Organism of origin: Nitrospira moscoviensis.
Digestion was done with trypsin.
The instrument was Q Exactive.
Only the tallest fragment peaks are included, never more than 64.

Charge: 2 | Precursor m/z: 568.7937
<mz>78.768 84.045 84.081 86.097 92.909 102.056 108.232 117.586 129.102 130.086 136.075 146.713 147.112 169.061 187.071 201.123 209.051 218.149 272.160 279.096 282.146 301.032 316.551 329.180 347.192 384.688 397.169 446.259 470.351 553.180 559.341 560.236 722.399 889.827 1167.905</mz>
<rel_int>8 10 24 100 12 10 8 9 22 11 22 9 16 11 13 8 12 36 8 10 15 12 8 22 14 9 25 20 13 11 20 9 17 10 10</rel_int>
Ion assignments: imm. E-H2O = 84.045 | imm. K-NH3 = 84.081 | imm. L/I = 86.097 | a(1) = 102.056 | y(1)-H2O = 129.102 | y(1)-NH3 = 130.086 | imm. Y = 136.075 | y(1) = 147.112 | b(2)-H2O = 169.061 | b(2) = 187.071 | y(2)-NH3 = 201.123 | y(2) = 218.149 | a(3) = 272.160 | internal DY = 279.096 | b(3)-H2O = 282.146 | y(3)-H2O = 329.180 | y(3) = 347.192 | b(4)-H2O = 397.169 | y(4) = 446.259 | y(5) = 559.341 | b(5)-H2O = 560.236 | y(6) = 722.399
Top candidate: EGLDYLVEAK - firm, 99%
Elemental formula: C51H81N11O18; Error: -2.9 ppm; Intensity explained: 77%; Bond coverage: 7 of 9; Residues whose order the peaks leave open: E1-G2, L3-D4